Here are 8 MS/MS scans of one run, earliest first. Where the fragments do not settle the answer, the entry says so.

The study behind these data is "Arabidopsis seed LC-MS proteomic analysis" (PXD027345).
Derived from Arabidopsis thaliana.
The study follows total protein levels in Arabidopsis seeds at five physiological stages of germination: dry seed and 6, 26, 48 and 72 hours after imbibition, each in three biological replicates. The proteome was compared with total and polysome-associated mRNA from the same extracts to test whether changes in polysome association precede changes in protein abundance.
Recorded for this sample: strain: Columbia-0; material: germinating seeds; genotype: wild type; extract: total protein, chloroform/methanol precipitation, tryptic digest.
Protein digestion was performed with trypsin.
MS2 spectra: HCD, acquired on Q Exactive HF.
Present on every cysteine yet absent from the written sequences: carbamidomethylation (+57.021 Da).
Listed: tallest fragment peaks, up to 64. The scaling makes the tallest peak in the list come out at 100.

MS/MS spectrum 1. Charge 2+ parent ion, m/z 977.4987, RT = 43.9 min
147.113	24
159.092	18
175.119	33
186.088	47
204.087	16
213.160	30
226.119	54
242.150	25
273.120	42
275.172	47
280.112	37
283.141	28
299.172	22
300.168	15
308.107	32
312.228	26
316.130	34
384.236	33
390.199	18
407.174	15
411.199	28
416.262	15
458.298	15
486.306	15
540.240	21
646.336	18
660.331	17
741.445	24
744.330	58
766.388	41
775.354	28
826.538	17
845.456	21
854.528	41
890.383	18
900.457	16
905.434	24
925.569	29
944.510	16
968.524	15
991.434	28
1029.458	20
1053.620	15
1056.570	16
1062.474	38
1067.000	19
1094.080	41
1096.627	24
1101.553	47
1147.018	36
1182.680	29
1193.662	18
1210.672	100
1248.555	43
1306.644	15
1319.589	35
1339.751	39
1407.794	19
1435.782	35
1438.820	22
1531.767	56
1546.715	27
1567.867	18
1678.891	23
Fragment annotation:
| m/z | ion |
|---|---|
| 744.330 | y6 |
| 384.236 | b3 +NLR |
| 741.445 | b6 +PFL |
| 854.528 | b7 +I |
| 925.569 | b8 +A |
| 1096.627 | b10 +GN |
| 1210.672 | b11 +N |
| 1435.782 | b13 +PQ |
| 316.130 | y2-H2O |
| 1193.662 | b11-NH3 |
| 826.538 | a7 |
| 1182.680 | a11 |
| 1407.794 | a13 |
| 242.150 | int(IAG) |
| 283.141 | int(PQG) |
| 411.199 | int(PQGQ) |
| 540.240 | int(PQGQE) |
| 159.092 | imm W |
Best match: NLRPFLIAGNNPQGQEW
Match confidence: 90%

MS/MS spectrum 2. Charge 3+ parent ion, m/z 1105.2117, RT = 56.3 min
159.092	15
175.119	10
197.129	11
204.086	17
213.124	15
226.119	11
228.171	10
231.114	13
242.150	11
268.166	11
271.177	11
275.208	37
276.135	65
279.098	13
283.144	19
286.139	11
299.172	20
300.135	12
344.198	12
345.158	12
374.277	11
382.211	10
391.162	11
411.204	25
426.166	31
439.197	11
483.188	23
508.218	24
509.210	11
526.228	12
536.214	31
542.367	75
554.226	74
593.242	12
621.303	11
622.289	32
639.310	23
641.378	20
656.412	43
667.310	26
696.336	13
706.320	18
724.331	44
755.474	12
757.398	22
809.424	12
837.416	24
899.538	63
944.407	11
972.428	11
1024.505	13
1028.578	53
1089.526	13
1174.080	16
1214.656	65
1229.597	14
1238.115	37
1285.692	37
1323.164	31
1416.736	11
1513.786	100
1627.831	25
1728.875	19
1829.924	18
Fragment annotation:
| m/z | ion |
|---|---|
| 275.208 | y2 +KK |
| 374.277 | y3 +V |
| 542.367 | y5 +PA |
| 656.412 | y6 +N |
| 755.474 | y7 +V |
| 899.538 | y9 +GS |
| 1028.578 | y10 +E |
| 1214.656 | y11 +W |
| 1285.692 | y12 +A |
| 1416.736 | y13 +M |
| 1513.786 | y14 +P |
| 757.398 | y14++ |
| 1627.831 | y15 +N |
| 1728.875 | y16 +T |
| 1829.924 | y17 +T |
| 1024.505 | y19++ +SM |
| 1174.080 | y22++ +GLE |
| 1238.115 | y24++ +GA |
| 1323.164 | y26++ +GI |
| 276.135 | b3 +AGF |
| 439.197 | b4 +Y |
| 554.226 | b5 +D |
| 667.310 | b6 +I |
| 724.331 | b7 +G |
| 837.416 | b8 +I |
| 1229.597 | y24-NH3++ |
| 536.214 | b5-H2O |
| 706.320 | b7-H2O |
| 411.204 | a4 |
| 526.228 | a5 |
| 696.336 | a7 |
| 809.424 | a8 |
| 228.171 | int(VK) |
| 242.150 | int(IGA) |
| 268.166 | int(PAV) |
| 279.098 | int(YD) |
| 286.139 | int(DIG) |
| 299.172 | int(GIGA) |
| 382.211 | int(VNPA) |
| 426.166 | int(FYD) |
| 483.188 | int(GFYD) |
| 159.092 | imm W |
Best match: AGFYDIGIGAGLESMTTNPMAWEGSVNPAVKK with an M+2 precursor
Match confidence: 99%

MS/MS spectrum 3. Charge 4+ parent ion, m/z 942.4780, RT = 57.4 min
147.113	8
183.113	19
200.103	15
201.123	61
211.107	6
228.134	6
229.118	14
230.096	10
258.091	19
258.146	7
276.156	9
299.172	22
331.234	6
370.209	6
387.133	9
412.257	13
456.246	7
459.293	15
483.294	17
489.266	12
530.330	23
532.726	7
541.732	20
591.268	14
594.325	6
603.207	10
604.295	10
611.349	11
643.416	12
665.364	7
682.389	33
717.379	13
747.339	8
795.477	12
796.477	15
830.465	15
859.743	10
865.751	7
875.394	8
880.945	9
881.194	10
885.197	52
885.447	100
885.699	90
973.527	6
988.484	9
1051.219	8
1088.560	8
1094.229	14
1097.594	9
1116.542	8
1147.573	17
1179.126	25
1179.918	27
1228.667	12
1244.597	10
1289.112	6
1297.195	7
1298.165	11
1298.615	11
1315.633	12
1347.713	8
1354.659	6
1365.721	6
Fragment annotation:
| m/z | ion |
|---|---|
| 147.113 | y1 +K |
| 276.156 | y2 +E |
| 489.266 | y4 +NV |
| 604.295 | y5 +D |
| 717.379 | y6 +I |
| 830.465 | y7 +L |
| 1365.721 | y12 |
| 973.527 | y17++ |
| 1097.594 | y19++ +TF |
| 1179.126 | y20++ +Y |
| 1228.667 | y21++ +V |
| 1297.195 | y22++ +H |
| 1347.713 | y23++ +T |
| 1051.219 | y27+++ |
| 1094.229 | y28+++ +E |
| 1147.573 | y29+++ +C |
| 1179.918 | y30+++ +P |
| 885.197 | y30++++ |
| 229.118 | b2 +EV |
| 258.146 | y2-H2O |
| 211.107 | b2-H2O |
| 201.123 | a2 |
| 387.133 | int(PCE) |
| 456.246 | int(LIDN) |
| 603.207 | int(PCETD) |
| 885.447 | y30++++ M+1 |
| 885.699 | y30++++ M+2 |
Best match: EVPCETDQLTHVYTFVLRPDATYSILIDNVEK with an M+1 precursor
Match confidence: 98%

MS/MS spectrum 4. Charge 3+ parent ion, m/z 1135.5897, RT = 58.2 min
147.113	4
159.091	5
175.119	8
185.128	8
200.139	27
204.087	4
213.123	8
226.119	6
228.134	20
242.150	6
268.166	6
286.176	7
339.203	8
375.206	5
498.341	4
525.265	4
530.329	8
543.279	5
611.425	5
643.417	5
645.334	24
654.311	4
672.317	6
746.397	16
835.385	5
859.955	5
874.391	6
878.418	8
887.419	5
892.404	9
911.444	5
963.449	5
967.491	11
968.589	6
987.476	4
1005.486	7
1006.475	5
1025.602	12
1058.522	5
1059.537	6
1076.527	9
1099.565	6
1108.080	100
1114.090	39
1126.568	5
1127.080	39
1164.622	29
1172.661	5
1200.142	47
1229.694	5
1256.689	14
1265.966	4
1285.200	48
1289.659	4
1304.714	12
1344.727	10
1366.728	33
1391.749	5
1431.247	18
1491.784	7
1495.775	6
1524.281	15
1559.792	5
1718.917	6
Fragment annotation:
| m/z | ion |
|---|---|
| 175.119 | y1 +R |
| 1304.714 | y13 |
| 967.491 | y18++ |
| 1108.080 | y21++ +PAI |
| 1164.622 | y22++ +I |
| 1200.142 | y23++ +A |
| 1256.689 | y24++ +L |
| 1285.200 | y25++ +G |
| 1366.728 | y26++ +Y |
| 1431.247 | y27++ +E |
| 1495.775 | y28++ +E |
| 1524.281 | y29++ +G |
| 1559.792 | y30++ +A |
| 185.128 | b2 +IA |
| 286.176 | b3 +T |
| 543.279 | b6 +AGE |
| 672.317 | b7 +E |
| 835.385 | b8 +Y |
| 892.404 | b9 +G |
| 1005.486 | b10 +L |
| 1076.527 | b11 +A |
| 1099.565 | y21-NH3++ |
| 268.166 | b3-H2O |
| 339.203 | b4-H2O |
| 525.265 | b6-H2O |
| 654.311 | b7-H2O |
| 874.391 | b9-H2O |
| 987.476 | b10-H2O |
| 1058.522 | b11-H2O |
| 200.139 | int(IN-CO) |
| 228.134 | int(IN) |
| 242.150 | int(GLA) |
Best match: IATAGEEYGLAIPAITCRPDSTLGSVINSLASR with an M+1 precursor
Match confidence: 90%

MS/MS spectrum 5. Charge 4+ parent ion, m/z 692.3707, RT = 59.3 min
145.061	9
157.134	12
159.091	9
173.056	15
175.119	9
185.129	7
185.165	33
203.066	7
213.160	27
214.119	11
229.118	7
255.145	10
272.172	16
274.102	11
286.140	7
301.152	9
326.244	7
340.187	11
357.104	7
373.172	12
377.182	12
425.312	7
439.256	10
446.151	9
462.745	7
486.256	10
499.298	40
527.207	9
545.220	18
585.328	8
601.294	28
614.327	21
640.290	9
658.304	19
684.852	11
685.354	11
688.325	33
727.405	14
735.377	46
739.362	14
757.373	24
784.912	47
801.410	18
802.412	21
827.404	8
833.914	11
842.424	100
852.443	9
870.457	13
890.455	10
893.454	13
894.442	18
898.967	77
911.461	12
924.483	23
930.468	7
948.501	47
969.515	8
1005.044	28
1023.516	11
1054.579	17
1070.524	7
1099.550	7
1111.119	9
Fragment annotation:
| m/z | ion |
|---|---|
| 175.119 | y1 +R |
| 272.172 | y2 +P |
| 499.298 | y4 +QV |
| 614.327 | y5 +D |
| 727.405 | y6 +L |
| 684.852 | y11++ |
| 735.377 | y12++ +T |
| 784.912 | y13++ +V |
| 842.424 | y14++ +D |
| 948.501 | y16++ +VL |
| 1005.044 | y17++ +I |
| 1054.579 | y18++ +V |
| 1111.119 | y19++ +I |
| 173.056 | b2 +GD |
| 446.151 | b5 +SDA |
| 545.220 | b6 +V |
| 658.304 | b7 +I |
| 757.373 | b8 +V |
| 870.457 | b9 +I |
| 898.967 | b17++ |
| 255.145 | y2-NH3 |
| 833.914 | y14-NH3++ |
| 357.104 | b4-H2O |
| 527.207 | b6-H2O |
| 640.290 | b7-H2O |
| 739.362 | b8-H2O |
| 852.443 | b9-H2O |
| 890.455 | b17-NH3++ |
| 145.061 | a2 |
| 185.165 | int(VI-CO) |
| 203.066 | int(DS) |
| 213.160 | int(VI) |
| 229.118 | int(LD) |
| 274.102 | int(SDA) |
| 286.140 | int(DAV) |
| 326.244 | int(IVI) |
| 373.172 | int(SDAV) |
| 425.312 | int(VIVI) |
| 685.354 | y11++ M+1 |
Best match: GDSDAVIVIVLDVTNRENQLDQVPR with an M+1 precursor
Match confidence: 99%

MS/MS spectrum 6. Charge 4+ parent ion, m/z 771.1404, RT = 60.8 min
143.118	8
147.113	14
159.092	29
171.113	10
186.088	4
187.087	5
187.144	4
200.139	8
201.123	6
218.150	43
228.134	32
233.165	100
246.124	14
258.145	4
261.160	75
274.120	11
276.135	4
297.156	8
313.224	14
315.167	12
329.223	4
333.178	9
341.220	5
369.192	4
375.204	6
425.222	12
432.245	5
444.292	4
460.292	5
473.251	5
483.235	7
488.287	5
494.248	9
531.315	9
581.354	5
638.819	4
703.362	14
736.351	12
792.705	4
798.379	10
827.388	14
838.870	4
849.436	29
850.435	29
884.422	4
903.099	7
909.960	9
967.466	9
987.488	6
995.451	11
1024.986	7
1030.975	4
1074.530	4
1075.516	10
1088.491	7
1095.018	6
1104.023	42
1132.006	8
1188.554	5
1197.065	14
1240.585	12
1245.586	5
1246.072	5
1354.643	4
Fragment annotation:
| m/z | ion |
|---|---|
| 147.113 | y1 +K |
| 218.150 | y2 +A |
| 333.178 | y3 +D |
| 432.245 | y4 +V |
| 531.315 | y5 +V |
| 703.362 | y7 +GD |
| 850.435 | y8 +F |
| 987.488 | y9 +H |
| 494.248 | y9++ |
| 638.819 | y12++ +AFA |
| 909.960 | y17++ |
| 967.466 | y18++ +D |
| 1024.986 | y19++ +D |
| 1075.516 | y20++ +T |
| 1104.023 | y21++ +G |
| 736.351 | y21+++ |
| 1197.065 | y22++ +W |
| 798.379 | y22+++ |
| 1240.585 | y23++ +S |
| 827.388 | y23+++ |
| 903.099 | y26+++ +GGL |
| 261.160 | b2 +LF |
| 488.287 | b5 +IGG |
| 200.139 | y2-H2O |
| 201.123 | y2-NH3 |
| 315.167 | y3-H2O |
| 1095.018 | y21-H2O++ |
| 233.165 | a2 |
| 460.292 | a5 |
| 143.118 | int(IG-CO) |
| 171.113 | int(IG) |
| 228.134 | int(IGG) |
| 246.124 | int(SW-CO) |
| 258.145 | int(GLS) |
| 274.120 | int(SW) |
| 341.220 | int(IGGL) |
| 375.204 | int(FIGG) |
| 159.092 | imm W |
Best match: LFIGGLSWGTDDASLRDAFAHFGDVVDAK with an M+1 precursor
Match confidence: 99%

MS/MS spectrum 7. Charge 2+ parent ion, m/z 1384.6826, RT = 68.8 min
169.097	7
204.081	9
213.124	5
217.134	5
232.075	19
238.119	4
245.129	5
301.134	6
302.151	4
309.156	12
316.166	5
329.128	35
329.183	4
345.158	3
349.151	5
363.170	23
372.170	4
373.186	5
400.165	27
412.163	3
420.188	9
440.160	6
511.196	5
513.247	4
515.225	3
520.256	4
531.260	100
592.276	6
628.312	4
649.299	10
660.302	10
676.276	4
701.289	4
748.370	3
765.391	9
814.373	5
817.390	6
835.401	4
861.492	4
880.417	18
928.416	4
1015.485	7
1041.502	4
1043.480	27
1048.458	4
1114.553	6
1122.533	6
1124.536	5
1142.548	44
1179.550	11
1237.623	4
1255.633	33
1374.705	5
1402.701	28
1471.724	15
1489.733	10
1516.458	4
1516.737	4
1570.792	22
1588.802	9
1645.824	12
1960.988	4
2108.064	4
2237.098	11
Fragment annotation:
| m/z | ion |
|---|---|
| 363.170 | y3 +CAL |
| 531.260 | y5 +PA |
| 660.302 | y6 +E |
| 1122.533 | y10 |
| 1179.550 | y11 +G |
| 329.183 | b3 +TIN |
| 765.391 | b7 |
| 880.417 | b8 +D |
| 1043.480 | b9 +Y |
| 1142.548 | b10 +V |
| 1255.633 | b11 +L |
| 1402.701 | b12 +F |
| 1489.733 | b13 +S |
| 1588.802 | b14 +V |
| 1645.824 | b15 +G |
| 1960.988 | b18 +PFA |
| 2108.064 | b19 +F |
| 2237.098 | b20 +E |
| 345.158 | y3-H2O |
| 748.370 | b7-NH3 |
| 1124.536 | b10-H2O |
| 1237.623 | b11-H2O |
| 1471.724 | b13-H2O |
| 1570.792 | b14-H2O |
| 1015.485 | a9 |
| 1114.553 | a10 |
| 1374.705 | a12 |
| 169.097 | int(PA) |
| 204.081 | int(AC-CO) |
| 217.134 | int(PF-CO) |
| 232.075 | int(AC) |
| 245.129 | int(PF) |
| 302.151 | int(GPF) |
| 316.166 | int(PFA) |
| 329.128 | int(PAC) |
| 373.186 | int(GPFA) |
| 400.165 | int(PACA) |
| 515.225 | int(HDYV) |
| 592.276 | int(PFAFE) |
Best match: TINIGEHDYVLFSVGPFAFEPACAL with an M+1 precursor
Match confidence: 99%

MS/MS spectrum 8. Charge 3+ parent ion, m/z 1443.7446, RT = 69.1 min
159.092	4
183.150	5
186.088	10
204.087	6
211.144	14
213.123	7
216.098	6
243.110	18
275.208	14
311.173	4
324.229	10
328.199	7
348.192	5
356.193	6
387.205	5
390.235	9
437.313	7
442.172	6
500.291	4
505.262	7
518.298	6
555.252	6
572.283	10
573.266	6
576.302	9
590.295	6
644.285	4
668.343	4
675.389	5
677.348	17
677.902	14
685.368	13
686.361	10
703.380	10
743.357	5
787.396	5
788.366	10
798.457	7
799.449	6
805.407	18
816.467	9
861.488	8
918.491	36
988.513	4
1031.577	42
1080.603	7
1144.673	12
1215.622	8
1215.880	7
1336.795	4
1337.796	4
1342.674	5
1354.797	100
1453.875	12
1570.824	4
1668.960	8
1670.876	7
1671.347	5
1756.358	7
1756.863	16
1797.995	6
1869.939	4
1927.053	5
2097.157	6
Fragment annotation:
| m/z | ion |
|---|---|
| 275.208 | y2 +KK |
| 390.235 | y3 +D |
| 505.262 | y4 +D |
| 576.302 | y5 +A |
| 677.348 | y6 +T |
| 805.407 | y7 +Q |
| 918.491 | y8 +I |
| 1031.577 | y9 +I |
| 1144.673 | y10 +I |
| 1354.797 | y12 +PL |
| 677.902 | y12++ |
| 1453.875 | y13 +V |
| 1668.960 | y15 +SQ |
| 1797.995 | y16 +E |
| 1927.053 | y17 +E |
| 2097.157 | y19 +GL |
| 1756.863 | y32++ |
| 1869.939 | y34++ +LL |
| 186.088 | b2 +GQ |
| 243.110 | b3 +G |
| 356.193 | b4 +L |
| 590.295 | b6 +SF |
| 703.380 | b7 +L |
| 816.467 | b8 +L |
| 988.513 | b10 +GD |
| 787.396 | y7-H2O |
| 1336.795 | y12-H2O |
| 572.283 | b6-H2O |
| 573.266 | b6-NH3 |
| 685.368 | b7-H2O |
| 686.361 | b7-NH3 |
| 798.457 | b8-H2O |
| 328.199 | a4 |
| 675.389 | a7 |
| 183.150 | int(PL-CO) |
| 211.144 | int(PL) |
| 216.098 | int(SQ) |
| 324.229 | int(PLI) |
| 348.192 | int(LSF) |
| 437.313 | int(PLII) |
| 1337.796 | y12-H2O M+1 |
Best match: GQGLSFLLGDAEN[Deamidated]SQGAFQYFGLEESQVPLIIIQTADDKK with an M+1 precursor
Match confidence: 60%
Competing matches: GQGLSFLLGDAENSQ[Deamidated]GAFQYFGLEESQVPLIIIQTADDKK with an M+1 precursor (10%); GQGLSFLLGDAENSQGAFQYFGLEESQVPLIIIQTADDKK with an M+2 precursor (10%); GQGLSFLLGDAENSQGAFQ[Deamidated]YFGLEESQVPLIIIQTADDKK with an M+1 precursor (5%)
Deamidation and a 13C precursor both add about 1 Da.